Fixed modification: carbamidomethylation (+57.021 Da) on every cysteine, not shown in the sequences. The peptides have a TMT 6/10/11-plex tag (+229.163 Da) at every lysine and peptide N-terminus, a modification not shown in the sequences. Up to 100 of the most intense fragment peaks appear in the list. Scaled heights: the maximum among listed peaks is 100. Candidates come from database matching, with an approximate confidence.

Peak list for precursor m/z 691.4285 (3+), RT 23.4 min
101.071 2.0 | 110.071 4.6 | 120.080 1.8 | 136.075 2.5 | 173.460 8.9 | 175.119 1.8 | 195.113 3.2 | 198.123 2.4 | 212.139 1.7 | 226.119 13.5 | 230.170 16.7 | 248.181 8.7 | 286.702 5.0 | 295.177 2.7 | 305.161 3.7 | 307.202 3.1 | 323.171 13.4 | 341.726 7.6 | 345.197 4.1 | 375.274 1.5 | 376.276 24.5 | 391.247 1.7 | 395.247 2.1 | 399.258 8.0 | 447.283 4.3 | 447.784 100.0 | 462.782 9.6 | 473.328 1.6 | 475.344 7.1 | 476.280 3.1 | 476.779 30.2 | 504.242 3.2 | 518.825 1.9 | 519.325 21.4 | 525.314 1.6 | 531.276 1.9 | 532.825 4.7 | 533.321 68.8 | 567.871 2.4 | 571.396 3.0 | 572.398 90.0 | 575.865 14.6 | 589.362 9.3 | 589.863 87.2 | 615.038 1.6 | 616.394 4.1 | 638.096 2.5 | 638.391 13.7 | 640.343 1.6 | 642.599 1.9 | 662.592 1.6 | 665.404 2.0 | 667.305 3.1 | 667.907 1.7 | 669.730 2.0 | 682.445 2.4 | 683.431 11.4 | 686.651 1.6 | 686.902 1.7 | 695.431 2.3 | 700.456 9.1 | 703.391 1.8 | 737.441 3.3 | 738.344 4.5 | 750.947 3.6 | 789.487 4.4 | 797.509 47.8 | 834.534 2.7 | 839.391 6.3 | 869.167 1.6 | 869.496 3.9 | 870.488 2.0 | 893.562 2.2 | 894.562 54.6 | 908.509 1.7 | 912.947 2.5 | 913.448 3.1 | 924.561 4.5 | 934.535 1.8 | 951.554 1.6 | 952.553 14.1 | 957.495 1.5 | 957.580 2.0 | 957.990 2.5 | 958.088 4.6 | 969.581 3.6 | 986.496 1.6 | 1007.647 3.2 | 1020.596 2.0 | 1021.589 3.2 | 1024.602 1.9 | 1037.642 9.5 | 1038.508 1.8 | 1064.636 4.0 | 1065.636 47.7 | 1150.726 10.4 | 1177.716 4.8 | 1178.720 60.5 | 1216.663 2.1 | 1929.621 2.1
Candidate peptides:
#1 DKSYLLPPQPVK | almost certain, 99%
Modifications: only the fixed ones; Molecular formula: C89[13C]12H165N18[15N]3O24; Matched intensity: 77%; Backbone bonds with an ion: 10 of 11; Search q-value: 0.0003; Protein: Calcipressin-3 (RCAN3, Q9UKA8); Protein positions: 132-143; Neutral mass: 2071.264 Da; Residues the ladder does not order: K2-S3
Matched peaks:
ion	m/z
y6^2	447.78
y3	572.40
b6^2	589.86
b5^2	533.32
b6	1178.72
y6	894.56
y5	797.51
b5	1065.64
b4^2	476.78
y1	376.28
whole tag	230.17
b4	952.55
b7^2	638.39
PQ internal	226.12
PPQ internal	323.17
y4-NH3	683.43
a6	1150.73
a5	1037.64
y4	700.46
y5^2	399.26
y2	475.34
y3^2	286.70
a4	924.56
b3	789.49
b1	345.20
b9^2	750.95
y7	1007.65
PP internal	195.11
imm(Y)	136.08
y4-H2O	682.45
PQ-CO internal	198.12
b3^2	395.25
imm(Q)	101.07
b4-H2O	934.54

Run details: The sample was obtained from Homo sapiens. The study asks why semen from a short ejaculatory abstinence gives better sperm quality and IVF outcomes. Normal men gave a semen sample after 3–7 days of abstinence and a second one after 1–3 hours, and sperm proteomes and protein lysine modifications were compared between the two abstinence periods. Sample conditions: material: sperm from semen; clinical group: normal. Proteins were proteolysed with trypsin. Mass spectrometer Orbitrap Fusion, fragmentation HCD.